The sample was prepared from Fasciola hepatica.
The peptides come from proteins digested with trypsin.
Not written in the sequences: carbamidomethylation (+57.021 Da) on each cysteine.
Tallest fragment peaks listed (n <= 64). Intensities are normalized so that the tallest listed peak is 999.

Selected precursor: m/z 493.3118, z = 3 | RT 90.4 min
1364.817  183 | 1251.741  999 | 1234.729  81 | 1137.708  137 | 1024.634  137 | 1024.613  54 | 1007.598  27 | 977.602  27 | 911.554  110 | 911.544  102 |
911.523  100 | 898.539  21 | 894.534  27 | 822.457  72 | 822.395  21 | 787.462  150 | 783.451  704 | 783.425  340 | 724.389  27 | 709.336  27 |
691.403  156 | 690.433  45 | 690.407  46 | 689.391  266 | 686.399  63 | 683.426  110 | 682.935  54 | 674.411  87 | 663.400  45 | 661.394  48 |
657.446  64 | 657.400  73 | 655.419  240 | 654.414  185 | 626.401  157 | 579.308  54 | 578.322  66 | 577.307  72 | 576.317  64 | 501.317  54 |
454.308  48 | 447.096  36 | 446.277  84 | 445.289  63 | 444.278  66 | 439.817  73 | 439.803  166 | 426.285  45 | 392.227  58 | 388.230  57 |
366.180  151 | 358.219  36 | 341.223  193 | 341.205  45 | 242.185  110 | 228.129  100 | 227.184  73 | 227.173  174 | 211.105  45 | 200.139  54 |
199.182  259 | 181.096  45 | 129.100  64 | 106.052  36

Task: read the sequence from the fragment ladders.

Precursor m/z 493.3118, charge 3+, neutral mass 1476.914 Da.

y ladder as read from the C-terminus, with water plus a proton (19.018) as the base:
y(n) 388.230: +369.212 = a gap, left open
y(n) 501.317: +113.087 = L/I
y(n) 686.399: +185.082 = a mass that would fit A + N, or G + Q
y(n) 783.451: +97.052 = P
y(n) 911.544: +128.093 = K
y(n) 1024.634: +113.090 = L/I
y(n) 1137.708: +113.074 = L/I
y(n) 1251.741: +114.033 = N
y(n) 1364.817: +113.076 = L/I
What is left from the last y ion to MH+: 113.10 = L/I

Take a proton (1.007) as the start and read the b series from the N-terminus:
b2 227.173: +226.166 = possibly L/I + L/I
b3 341.223: +114.050 = N
b4 454.308: +113.085 = L/I
b(n) 977.602: +523.294 = a gap, left open

Together the steps give LLNLLKP<185.082>L<369.212>, with each open stretch written as its mass. Mass does not tell L from I, so L stands for either.

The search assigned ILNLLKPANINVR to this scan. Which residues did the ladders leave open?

185.082 = AN (calculated 185.080)
369.212 = NVR (calculated 369.212)
Its calculated mass is 1476.914 Da, and the precursor gives 1476.914.

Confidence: 0.99
Annotation: 199.182 = a2 | 227.173 = b2 | 242.185 = int. LK | 341.223 = b3 | 388.230 = y3 | 392.227 = y7²⁺ | 454.308 = b4 | 501.317 = y4 | 674.411 = y12-NH3²⁺ | 682.935 = y12²⁺ | 686.399 = y6 | 783.451 = y7 | 911.544 = y8 | 977.602 = b9 | 1007.598 = y9-NH3 | 1024.634 = y9 | 1137.708 = y10 | 1234.729 = y11-NH3 | 1251.741 = y11 | 1364.817 = y12